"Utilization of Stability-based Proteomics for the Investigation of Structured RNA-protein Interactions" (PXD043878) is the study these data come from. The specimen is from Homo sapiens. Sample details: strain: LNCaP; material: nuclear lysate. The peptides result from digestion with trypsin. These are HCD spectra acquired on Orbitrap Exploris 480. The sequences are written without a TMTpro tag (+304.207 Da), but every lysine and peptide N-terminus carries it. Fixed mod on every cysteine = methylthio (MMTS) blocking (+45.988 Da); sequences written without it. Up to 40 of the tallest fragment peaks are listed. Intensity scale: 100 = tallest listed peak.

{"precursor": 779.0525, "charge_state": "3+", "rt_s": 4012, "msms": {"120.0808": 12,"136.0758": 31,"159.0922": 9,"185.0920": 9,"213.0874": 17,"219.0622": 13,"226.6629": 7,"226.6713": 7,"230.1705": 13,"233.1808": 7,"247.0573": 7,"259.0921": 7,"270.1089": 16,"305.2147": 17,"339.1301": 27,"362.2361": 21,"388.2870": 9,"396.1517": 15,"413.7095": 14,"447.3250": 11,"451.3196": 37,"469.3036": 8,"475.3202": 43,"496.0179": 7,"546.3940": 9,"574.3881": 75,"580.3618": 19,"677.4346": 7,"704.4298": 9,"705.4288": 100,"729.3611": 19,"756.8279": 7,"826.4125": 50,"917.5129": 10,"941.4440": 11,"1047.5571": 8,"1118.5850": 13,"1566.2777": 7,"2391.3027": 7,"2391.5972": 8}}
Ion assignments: 705.4288 is b4, 574.3881 is b3, 826.4125 is y4, 475.3202 is b2, 451.3196 is y1, 136.0758 is imm(Y), 362.2361 is b1, 580.3618 is y2, 729.3611 is y3, 213.0874 is internal PD, 305.2147 is whole tag, 270.1089 is internal PDG, 413.7095 is y4++, 219.0622 is internal PC-CO, 1118.5850 is b9, 447.3250 is a2, 941.4440 is y5, 917.5129 is b6, 546.3940 is a3, 185.0920 is internal PD-CO, 247.0573 is internal PC, 677.4346 is a4
Candidate: GIVMPDGSGIYDPCEK
Chance of being right: 99%
Elemental formula: C89[13C]14H165N19[15N]4O31S3
Calculated mass: 2334.1555 Da
Error: -8.5 ppm
Cleavages seen: 11 of 15
Source protein: Interleukin enhancer-binding factor 3 (ILF3, Q12906)
Position in protein: 282-297
Measured neutral mass: 2334.136 Da
Specificity: one end was not made by the enzyme
Residues the ladder does not order: P5-D6, G7-G9, I10-Y11